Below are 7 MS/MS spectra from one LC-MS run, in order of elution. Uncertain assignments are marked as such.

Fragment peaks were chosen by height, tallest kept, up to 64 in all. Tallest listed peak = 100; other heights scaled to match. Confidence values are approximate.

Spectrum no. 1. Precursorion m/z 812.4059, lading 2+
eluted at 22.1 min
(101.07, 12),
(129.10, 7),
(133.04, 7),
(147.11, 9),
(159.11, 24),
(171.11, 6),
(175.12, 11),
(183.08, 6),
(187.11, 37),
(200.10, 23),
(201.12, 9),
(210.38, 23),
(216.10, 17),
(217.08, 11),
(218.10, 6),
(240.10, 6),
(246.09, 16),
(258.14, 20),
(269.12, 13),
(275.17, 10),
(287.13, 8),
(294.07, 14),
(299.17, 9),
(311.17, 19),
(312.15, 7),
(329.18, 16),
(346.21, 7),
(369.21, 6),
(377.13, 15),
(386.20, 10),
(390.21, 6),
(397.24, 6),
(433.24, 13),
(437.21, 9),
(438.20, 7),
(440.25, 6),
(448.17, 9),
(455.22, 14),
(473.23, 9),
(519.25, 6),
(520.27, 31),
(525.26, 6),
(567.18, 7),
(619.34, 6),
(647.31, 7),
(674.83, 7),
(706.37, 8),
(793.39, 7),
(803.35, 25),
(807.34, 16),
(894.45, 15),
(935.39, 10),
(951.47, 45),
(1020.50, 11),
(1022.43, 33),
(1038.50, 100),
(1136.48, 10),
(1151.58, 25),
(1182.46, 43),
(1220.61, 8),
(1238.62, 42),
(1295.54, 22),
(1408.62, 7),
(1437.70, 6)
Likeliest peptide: SVAQSISGTSSVSSAQK [fairly high]
Modified residues: none | Calculated monoisotopic mass: 1622.8111 Da | Bonds covered: 15 of 16 | Specificity: one end was not made by the enzyme
Peak assignments: 1038.50 y11; 951.47 y10; 1238.62 y13; 187.11 b2; 520.27 y5; 1151.58 y12; 159.11 a2; 200.10 internal AQ; 258.14 b3; 216.10 internal QS; 329.18 y3-NH3; 894.45 y9; 455.22 b5-H2O; 433.24 y4; 269.12 internal AQS-H2O; 101.07 Imm-Q; 1020.50 y11-H2O; 386.20 b4; 275.17 y2; 473.23 b5; 147.11 y1; 201.12 internal SI; 299.17 internal VAQ; 1220.61 y13-H2O; 706.37 y7; 287.13 internal AQS; 674.83 y14-H2O++; 129.10 y1-H2O; 346.21 y3; 793.39 y8; 619.34 y6; 171.11 internal VA; 1437.70 y15

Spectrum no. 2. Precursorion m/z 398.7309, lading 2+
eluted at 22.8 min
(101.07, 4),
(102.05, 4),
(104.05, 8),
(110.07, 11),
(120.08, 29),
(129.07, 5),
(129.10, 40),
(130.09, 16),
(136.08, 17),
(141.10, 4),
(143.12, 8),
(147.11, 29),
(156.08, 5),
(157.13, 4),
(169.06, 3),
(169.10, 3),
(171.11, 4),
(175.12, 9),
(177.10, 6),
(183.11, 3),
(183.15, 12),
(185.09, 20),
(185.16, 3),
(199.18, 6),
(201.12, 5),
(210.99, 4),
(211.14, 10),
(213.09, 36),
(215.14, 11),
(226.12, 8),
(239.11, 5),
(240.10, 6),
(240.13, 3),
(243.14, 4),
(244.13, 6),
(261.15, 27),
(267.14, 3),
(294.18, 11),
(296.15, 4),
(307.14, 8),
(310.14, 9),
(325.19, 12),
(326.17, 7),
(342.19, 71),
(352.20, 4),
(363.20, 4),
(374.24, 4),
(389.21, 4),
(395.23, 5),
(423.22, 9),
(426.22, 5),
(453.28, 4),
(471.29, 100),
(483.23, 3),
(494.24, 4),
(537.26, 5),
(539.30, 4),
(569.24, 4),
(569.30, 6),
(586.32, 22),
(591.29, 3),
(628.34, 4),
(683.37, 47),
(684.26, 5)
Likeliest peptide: IPDPINK [high]
Modified residues: none | Calculated monoisotopic mass: 795.4491 Da | Bonds covered: 6 of 6 | Specificity: one end was not made by the enzyme
Peak assignments: 471.29 y4; 342.19 y6++; 683.37 y6; 129.10 y1-H2O; 213.09 internal PD; 147.11 y1; 261.15 y2; 586.32 y5; 185.09 internal PD-CO; 130.09 y1-NH3; 183.15 a2; 325.19 internal PIN; 211.14 b2; 310.14 internal PDP; 423.22 b4; 326.17 b3; 244.13 y2-NH3; 537.26 internal PDPIN; 395.23 a4; 374.24 y3; 243.14 y2-H2O; 453.28 y4-H2O

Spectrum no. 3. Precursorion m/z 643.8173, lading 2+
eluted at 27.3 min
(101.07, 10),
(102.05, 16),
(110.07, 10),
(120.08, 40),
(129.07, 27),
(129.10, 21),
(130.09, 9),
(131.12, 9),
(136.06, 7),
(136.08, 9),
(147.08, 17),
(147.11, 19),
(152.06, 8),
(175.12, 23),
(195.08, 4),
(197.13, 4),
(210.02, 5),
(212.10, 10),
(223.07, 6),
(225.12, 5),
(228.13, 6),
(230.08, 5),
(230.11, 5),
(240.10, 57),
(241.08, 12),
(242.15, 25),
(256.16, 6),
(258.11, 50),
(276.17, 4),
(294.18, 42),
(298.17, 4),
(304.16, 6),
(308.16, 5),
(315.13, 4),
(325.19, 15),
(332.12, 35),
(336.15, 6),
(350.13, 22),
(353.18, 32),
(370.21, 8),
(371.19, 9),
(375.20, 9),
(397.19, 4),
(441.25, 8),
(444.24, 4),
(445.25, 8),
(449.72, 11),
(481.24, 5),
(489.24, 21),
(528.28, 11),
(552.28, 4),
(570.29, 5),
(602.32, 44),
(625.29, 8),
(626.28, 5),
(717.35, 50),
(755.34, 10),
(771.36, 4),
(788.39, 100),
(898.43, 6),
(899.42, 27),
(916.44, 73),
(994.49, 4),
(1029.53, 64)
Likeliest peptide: EQLQADLNAER [high]
Modified residues: none | Calculated monoisotopic mass: 1285.6262 Da | Bonds covered: 9 of 10 | Specificity: one end was not made by the enzyme
Peak assignments: 788.39 y7; 916.44 y8; 1029.53 y9; 240.10 b2-H2O; 717.35 y6; 258.11 b2; 602.32 y5; 353.18 b3-H2O; 899.42 y8-NH3; 242.15 internal QL; 175.12 y1; 489.24 y4; 102.05 a1; 241.08 b2-NH3; 449.72 y8-H2O++; 101.07 Imm-Q; 375.20 y3; 371.19 b3; 370.21 internal QLQ; 228.13 internal LN; 304.16 y2; 898.43 y8-H2O; 481.24 b4-H2O; 230.11 a2; 570.29 b5; 552.28 b5-H2O; 771.36 y7-NH3; 315.13 internal QAD

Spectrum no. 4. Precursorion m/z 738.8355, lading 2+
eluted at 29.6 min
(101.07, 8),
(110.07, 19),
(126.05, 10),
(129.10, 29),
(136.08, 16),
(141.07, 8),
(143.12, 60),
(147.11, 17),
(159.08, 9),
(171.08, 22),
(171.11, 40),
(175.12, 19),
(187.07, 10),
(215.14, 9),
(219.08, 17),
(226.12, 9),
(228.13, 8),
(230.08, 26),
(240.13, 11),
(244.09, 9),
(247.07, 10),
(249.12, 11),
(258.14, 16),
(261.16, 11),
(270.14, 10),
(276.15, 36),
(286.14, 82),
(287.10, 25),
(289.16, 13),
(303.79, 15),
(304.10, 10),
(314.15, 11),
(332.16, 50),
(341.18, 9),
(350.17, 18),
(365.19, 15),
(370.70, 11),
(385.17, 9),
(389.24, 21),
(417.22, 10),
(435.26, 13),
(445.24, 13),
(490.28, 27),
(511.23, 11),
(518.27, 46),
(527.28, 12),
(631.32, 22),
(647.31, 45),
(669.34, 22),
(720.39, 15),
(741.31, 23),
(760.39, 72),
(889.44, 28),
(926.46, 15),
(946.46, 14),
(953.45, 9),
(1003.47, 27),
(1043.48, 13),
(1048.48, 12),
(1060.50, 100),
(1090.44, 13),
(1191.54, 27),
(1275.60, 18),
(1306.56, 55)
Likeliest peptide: AVDMGNELETQNR [high]
Modified residues: none | Calculated monoisotopic mass: 1475.6675 Da | Bonds covered: 11 of 12 | Specificity: one end was not made by the enzyme
Peak assignments: 1060.50 y9; 286.14 b3; 760.39 y6; 143.12 a2; 1306.56 y11; 518.27 y4; 647.31 y5; 171.11 b2; 889.44 y7; 1191.54 y10; 1003.47 y8; 175.12 y1; 219.08 internal DM-CO; 258.14 a3; 1043.48 y9-NH3; 289.16 y2; 417.22 y3; 247.07 internal DM; 304.10 internal DMG; 244.09 internal NE; 101.07 Imm-Q

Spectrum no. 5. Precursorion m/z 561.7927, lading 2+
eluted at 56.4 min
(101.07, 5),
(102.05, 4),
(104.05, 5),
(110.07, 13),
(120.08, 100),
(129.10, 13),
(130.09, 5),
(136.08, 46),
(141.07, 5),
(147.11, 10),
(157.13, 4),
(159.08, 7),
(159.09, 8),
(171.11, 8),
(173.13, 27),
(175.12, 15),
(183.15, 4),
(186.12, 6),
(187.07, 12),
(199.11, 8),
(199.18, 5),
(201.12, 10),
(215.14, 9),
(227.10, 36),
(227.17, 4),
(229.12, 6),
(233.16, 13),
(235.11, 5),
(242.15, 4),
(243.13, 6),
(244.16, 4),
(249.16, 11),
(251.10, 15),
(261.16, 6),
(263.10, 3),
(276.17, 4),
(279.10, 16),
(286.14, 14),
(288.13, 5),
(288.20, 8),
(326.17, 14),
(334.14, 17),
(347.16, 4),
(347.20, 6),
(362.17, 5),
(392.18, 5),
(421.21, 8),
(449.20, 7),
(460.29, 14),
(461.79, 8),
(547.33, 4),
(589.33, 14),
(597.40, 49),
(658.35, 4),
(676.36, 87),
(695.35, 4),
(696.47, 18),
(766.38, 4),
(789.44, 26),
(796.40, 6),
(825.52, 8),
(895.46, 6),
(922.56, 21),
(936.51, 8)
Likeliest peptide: ADFLSELATR [high]
Modified residues: none | Calculated monoisotopic mass: 1121.5717 Da | Bonds covered: 8 of 9 | Specificity: one end was not made by the enzyme
Peak assignments: 120.08 Imm-F; 676.36 y6; 789.44 y7; 334.14 b3; 175.12 y1; 589.33 y5; 460.29 y4; 187.07 b2; 936.51 y8; 159.08 a2; 347.20 y3; 102.05 Imm-E; 658.35 y6-H2O; 276.17 y2

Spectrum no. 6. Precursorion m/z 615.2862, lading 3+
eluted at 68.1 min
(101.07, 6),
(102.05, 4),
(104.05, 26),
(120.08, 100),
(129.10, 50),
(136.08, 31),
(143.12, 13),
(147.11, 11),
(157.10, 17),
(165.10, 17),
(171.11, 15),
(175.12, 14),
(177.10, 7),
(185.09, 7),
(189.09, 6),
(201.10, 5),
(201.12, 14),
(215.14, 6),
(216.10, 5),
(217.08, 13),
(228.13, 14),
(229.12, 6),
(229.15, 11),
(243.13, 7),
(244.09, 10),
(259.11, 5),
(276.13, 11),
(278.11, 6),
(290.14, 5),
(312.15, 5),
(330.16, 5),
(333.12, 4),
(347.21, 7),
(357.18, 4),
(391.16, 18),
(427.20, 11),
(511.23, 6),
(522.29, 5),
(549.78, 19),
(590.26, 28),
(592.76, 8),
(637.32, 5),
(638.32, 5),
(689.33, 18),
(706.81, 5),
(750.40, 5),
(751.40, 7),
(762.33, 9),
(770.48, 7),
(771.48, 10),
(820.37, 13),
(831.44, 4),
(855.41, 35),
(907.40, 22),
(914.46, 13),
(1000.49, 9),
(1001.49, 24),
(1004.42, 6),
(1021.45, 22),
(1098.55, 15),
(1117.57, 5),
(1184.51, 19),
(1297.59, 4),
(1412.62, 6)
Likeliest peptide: GVFQDIYNSMVYHDR [high]
Modified residues: none | Calculated monoisotopic mass: 1842.8359 Da | Bonds covered: 12 of 14 | Specificity: one end was not made by the enzyme
Peak assignments: 120.08 Imm-F; 129.10 a2; 136.08 Imm-Y; 590.26 y4; 104.05 Imm-M; 907.40 y7; 1021.45 y8; 1184.51 y9; 391.16 internal FQD; 689.33 y5; 157.10 b2; 201.12 internal DI-CO; 175.12 y1; 820.37 y6; 276.13 internal FQ; 427.20 y3; 244.09 internal QD; 762.33 y12-NH3++; 592.76 y9++; 278.11 internal YN; 229.12 internal DI; 101.07 Imm-Q; 1004.42 y8-NH3; 511.23 y8++; 1412.62 y11; 706.81 y11++; 216.10 internal QD-CO; 290.14 y2; 1297.59 y10; 357.18 internal QDI

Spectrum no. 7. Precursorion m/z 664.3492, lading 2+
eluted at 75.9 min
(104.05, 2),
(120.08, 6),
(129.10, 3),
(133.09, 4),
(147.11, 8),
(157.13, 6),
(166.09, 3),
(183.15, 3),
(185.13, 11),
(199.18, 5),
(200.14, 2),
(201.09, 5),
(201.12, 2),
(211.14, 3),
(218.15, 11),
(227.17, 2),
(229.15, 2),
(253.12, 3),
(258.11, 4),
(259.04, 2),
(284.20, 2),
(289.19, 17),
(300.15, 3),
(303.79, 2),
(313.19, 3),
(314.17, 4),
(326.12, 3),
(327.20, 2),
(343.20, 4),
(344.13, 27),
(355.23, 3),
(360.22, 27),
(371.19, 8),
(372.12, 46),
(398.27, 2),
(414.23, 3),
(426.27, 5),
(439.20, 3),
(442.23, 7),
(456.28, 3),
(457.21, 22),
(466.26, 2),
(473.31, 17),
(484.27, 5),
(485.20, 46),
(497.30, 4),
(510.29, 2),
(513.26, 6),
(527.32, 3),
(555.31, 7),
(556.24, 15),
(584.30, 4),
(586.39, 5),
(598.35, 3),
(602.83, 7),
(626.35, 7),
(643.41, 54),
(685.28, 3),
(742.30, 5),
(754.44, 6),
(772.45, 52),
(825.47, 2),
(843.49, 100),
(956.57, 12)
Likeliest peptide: C(pyrocam)DIIAEGIIAAAK [medium]
Peak assignments: 843.49 y9; 643.41 y7; 772.45 y8; 485.20 b4; 372.12 b3; 344.13 a3; 360.22 y4; 457.21 a4; 473.31 y5; 289.19 y3; 556.24 b5; 956.57 y10; 185.13 internal IA; 218.15 y2; 147.11 y1; 371.19 internal IAEG; 754.44 y8-H2O; 157.13 internal IA-CO; 742.30 b7; 201.09 internal AE; 586.39 y6; 199.18 internal II-CO; 314.17 internal IAE; 258.11 internal AEG; 343.20 y4-NH3; 129.10 y1-H2O; 456.28 y5-NH3; 355.23 internal GIIA; 685.28 b6; 300.15 internal EGI; 227.17 internal II; 284.20 internal GII; 259.04 b2; 327.20 internal IAAA; 825.47 y9-H2O; 200.14 y2-H2O; 201.12 y2-NH3

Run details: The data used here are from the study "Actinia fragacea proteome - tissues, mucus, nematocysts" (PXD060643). The biological material was derived from Actinia fragacea. Recorded for this sample: extract: SDT buffer protein extract, trypsin digest. Digestion: trypsin. Recorded with HCD fragmentation (instrument: Q Exactive HF).